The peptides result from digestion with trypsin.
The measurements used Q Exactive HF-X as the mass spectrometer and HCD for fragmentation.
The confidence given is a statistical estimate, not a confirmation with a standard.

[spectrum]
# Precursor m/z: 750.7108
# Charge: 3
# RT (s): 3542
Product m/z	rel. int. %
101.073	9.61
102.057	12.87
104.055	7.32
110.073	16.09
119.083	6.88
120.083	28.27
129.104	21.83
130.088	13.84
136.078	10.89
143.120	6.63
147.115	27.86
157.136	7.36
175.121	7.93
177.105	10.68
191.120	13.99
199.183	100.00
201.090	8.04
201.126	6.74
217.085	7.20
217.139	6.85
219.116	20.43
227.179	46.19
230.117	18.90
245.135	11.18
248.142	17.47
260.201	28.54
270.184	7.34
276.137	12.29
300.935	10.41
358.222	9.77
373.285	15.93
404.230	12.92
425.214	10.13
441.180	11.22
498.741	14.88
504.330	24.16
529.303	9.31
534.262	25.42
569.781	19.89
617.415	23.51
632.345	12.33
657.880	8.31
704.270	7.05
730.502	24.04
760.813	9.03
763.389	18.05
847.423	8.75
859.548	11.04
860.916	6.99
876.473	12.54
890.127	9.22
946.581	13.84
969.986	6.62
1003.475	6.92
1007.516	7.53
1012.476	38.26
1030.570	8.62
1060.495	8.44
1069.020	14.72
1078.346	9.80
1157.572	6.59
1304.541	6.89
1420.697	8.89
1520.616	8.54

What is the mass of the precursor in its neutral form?
A neutral mass of 2249.111 Da follows from (m/z − 1.00728) × 3.

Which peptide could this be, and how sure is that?
ILTSDHYDDEDSELLMILK
Estimated confidence: 0.99

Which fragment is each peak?
199.18 → a2+
227.18 → b2+
1012.48 → y17++
260.20 → y2+
147.12 → y1+
504.33 → y4+
730.50 → y6+
617.42 → y5+
129.10 → y1-H2O+
110.07 → immonium H
373.29 → y3+
1069.02 → y18++
130.09 → y1-NH3+
946.58 → y8+
102.06 → immonium E
441.18 → internal-TSDH
245.14 → internal-LM
859.55 → y7+
136.08 → immonium Y
358.22 → internal-LLM
760.81 → b13++
1420.70 → y12+
1520.62 → b13+
1060.50 → y18-NH3++
104.06 → immonium M
217.09 → internal-SE
860.92 → y14++
1003.48 → y17-H2O++
1304.54 → b11+
217.14 → internal-LM-CO

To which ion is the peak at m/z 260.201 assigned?
m/z 260.201 = y2+; the last 2 residues (LK), charge 1+.

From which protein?
Transcription antiterminator BglG (licT, A0A1D2KEQ0, Brochothrix thermosphacta), residues 215 to 233.

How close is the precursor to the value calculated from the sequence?
The theoretical m/z is 750.6997, which gives an error of +14.8 ppm.